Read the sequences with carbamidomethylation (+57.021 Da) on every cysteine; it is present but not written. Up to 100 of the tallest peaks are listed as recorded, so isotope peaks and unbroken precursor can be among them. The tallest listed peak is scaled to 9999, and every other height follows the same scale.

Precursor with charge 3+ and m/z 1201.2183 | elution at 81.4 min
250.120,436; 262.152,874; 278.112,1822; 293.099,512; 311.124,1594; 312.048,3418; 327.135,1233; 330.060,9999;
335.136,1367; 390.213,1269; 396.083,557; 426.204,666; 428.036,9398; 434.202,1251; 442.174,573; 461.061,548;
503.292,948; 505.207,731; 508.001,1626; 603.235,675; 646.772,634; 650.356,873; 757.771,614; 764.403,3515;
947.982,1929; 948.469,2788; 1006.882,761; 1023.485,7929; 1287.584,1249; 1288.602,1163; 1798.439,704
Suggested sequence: NYGVVYDVTSWTDVLPEFGGDTYGSDNFLQSR (prob. 90%)
Elemental formula: C162H229N39O55
Monoisotopic mass: 3600.6321 Da
Bonds covered: 10 of 31
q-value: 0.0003
Neutral mass: 3600.633 Da
Stretches of unproven order: N1-Y2, V5-D21, T22-Y23, G24-D26, S31-R32
Peak assignments:
250.120  a(2)
262.152  y(2)
278.112  b(2)
335.136  b(3)
390.213  y(3)
434.202  b(4)
503.292  y(4)
603.235  int PEFGGD
650.356  y(5)
764.403  y(6)
948.469  y(8)-H2O
1023.485  y(9)
1287.584  y(11)

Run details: Runs appear to be phosphoproteomic analyses (HAMMOC phosphopeptide enrichment) of Klebsiella pneumoniae and a magA-related sample. The digest was prepared with trypsin.